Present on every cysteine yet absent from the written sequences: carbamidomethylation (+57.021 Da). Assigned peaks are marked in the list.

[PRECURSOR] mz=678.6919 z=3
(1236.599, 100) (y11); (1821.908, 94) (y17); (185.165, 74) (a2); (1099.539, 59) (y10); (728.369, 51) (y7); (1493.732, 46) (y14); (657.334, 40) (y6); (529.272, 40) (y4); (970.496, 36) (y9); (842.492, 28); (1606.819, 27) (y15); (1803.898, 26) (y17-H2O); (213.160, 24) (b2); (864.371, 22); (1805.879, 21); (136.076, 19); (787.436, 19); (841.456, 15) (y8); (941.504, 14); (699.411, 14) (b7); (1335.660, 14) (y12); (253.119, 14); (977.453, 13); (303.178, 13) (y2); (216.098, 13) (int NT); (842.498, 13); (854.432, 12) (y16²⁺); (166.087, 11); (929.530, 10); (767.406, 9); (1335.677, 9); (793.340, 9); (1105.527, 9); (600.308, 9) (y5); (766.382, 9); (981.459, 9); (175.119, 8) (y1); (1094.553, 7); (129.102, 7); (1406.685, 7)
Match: VINTLSAVHEEIAGAPEQR (99%)
Formula: C87H144N26O30
Monoisotopic mass: 2033.0542 Da
Error: -0.1 ppm
Matched intensity: 73%
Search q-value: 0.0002
Source protein: Uncharacterized protein LOC113503152 (LOC113503152, A0A7E5WKB0)
Organism: Trichoplusia ni
Order not shown by the fragments: V1-I2, S6-A7, P16-E17

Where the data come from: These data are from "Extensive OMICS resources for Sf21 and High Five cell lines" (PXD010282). The study's record names Spodoptera frugiperda and Trichoplusia ni. Conditions of this sample: strain: High Five; material: cells; extract: tryptic peptides, high pH reversed-phase prefractionated; method: MaxQuant Andromeda peak list, HCD FTMS. Digest: trypsin. Peaks come from MaxQuant's processed lists, in which most multiply charged fragments are given as 1+.